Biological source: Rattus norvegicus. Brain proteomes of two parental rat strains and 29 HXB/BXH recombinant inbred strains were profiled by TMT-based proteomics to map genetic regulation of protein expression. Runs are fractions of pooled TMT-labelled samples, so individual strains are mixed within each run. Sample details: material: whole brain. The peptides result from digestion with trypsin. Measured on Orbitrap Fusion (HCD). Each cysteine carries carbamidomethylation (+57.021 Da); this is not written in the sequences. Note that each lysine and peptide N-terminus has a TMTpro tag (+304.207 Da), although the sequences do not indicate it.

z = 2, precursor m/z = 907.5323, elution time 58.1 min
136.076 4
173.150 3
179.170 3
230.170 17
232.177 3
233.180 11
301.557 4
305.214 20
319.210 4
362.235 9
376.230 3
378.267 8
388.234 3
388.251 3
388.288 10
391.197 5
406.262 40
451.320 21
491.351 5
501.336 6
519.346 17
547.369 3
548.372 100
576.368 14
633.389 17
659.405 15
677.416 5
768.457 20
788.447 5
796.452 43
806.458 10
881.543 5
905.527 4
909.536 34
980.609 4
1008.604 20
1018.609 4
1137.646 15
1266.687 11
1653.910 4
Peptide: TLGGYLVEEPK (99%)
Modified residues: only the fixed ones | Calculated monoisotopic mass: 1813.0482 Da | Explained intensity: 85% | Backbone bonds with an ion: 10 of 10 | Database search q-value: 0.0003 | Protein match: Netrin receptor UNC5B (Unc5b, O08722) | Neutral mass: 1813.050 Da | Residues the ladder does not order: none
Labelled peaks:
136.076 4 immonium Y
173.150 3 ?
179.170 3 ?
230.170 17 ?
232.177 3 ?
233.180 11 ?
301.557 4 ?
305.214 20 cleaved tag
319.210 4 ?
362.235 9 ?
376.230 3 ?
378.267 8 a1+
388.234 3 ?
388.251 3 ?
388.288 10 ?
391.197 5 internal LGGY
406.262 40 b1+
451.320 21 y1+
491.351 5 a2+
501.336 6 b2-H2O+
519.346 17 b2+
547.369 3 ?
548.372 100 y2+
576.368 14 b3+
633.389 17 b4+
659.405 15 y3-H2O+
677.416 5 y3+
768.457 20 a5+
788.447 5 y4-H2O+
796.452 43 b5+
806.458 10 y4+
881.543 5 a6+
905.527 4 y5+
909.536 34 b6+
980.609 4 a7+
1008.604 20 b7+
1018.609 4 y6+
1137.646 15 b8+
1266.687 11 b9+
1653.910 4 ?